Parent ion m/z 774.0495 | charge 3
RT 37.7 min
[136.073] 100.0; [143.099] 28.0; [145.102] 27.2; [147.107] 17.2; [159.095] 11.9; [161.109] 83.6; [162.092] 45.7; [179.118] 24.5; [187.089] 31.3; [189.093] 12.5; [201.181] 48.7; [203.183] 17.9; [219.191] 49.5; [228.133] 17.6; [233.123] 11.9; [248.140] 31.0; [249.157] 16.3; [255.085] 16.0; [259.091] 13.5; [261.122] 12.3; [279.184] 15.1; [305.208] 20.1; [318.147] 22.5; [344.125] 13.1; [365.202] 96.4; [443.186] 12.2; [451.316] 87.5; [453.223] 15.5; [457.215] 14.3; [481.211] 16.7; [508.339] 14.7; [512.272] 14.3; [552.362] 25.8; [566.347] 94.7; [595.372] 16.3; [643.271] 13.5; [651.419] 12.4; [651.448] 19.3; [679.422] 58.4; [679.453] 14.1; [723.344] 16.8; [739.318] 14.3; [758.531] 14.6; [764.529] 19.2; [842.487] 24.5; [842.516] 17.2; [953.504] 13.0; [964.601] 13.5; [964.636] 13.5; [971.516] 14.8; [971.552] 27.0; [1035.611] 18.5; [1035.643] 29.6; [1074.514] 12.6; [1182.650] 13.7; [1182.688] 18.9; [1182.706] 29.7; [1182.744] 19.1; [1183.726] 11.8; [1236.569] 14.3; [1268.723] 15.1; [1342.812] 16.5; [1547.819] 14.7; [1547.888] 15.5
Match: INNDVEAPYGYIEYLDK[+304.2054]
Estimated confidence: 0.90
PTMs: an iTRAQ 8-plex tag on K17
Calculated monoisotopic mass: 2319.1577 Da
Error: -13.4 ppm
Assignments:
- Imm-Y, 136.073
- b2, 228.133
- int PYG, 318.147
- int NNDV, 443.186
- y1, 451.316
- y2, 566.347
- y3, 679.422
- b7-NH3, 739.318
- y4, 842.487
- y5, 971.552
- b11, 1236.569
- y10-NH3, 1547.819

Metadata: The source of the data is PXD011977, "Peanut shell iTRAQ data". The sample was taken from Arachis hypogaea. Experimental condition: run type: fraction series; material: shell; extract: high-pH reversed-phase peptide fraction; itraq channels: mixed treatment conditions. The proteins had been digested by trypsin. The instrument in this experiment was TripleTOF 5600.